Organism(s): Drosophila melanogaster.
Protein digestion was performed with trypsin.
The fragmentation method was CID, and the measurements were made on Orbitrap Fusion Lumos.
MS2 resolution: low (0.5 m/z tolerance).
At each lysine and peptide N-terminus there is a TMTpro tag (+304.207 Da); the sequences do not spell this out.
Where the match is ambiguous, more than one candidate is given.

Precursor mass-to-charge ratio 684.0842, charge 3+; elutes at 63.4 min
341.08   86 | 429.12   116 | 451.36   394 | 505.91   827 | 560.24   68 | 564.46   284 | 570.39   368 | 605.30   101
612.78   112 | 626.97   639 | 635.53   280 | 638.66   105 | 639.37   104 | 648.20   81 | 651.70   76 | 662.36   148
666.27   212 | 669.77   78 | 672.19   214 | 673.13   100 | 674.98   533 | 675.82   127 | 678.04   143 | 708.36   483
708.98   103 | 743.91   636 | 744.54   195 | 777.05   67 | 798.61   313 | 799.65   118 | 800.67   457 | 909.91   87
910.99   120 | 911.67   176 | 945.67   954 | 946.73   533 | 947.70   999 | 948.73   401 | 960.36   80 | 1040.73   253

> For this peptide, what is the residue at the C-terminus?
Lysine (K).

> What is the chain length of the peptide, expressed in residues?
10 residues long.

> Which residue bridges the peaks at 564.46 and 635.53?
They sit 71.07 apart, and that matches alanine (A) (residue mass 71.04).

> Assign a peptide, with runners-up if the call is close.
KGTDEIYAIK
Confidence: strong, 90%
Alternatives: KGSEELYAIK (very weak, 10%)
Another sequence also explains some of the peaks.

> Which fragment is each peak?
y1 = 451.36, y2 = 564.46, y3 = 635.53, y4 = 798.61, y5 = 911.67, y6 = 1040.73, b4++ = 505.91, b5++ = 570.39, b6++ = 626.97, b7++ = 708.36, b8++ = 743.91, b9++ = 800.67, y4 isotope = 799.65

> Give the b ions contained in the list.
b4, b5, b6, b7, b8 and b9.

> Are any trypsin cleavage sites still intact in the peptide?
Yes, 1; the enzyme did not cut after K1.

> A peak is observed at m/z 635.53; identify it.
The m/z 635.53 peak is y3, meaning the last 3 residues (AIK), charge 1+.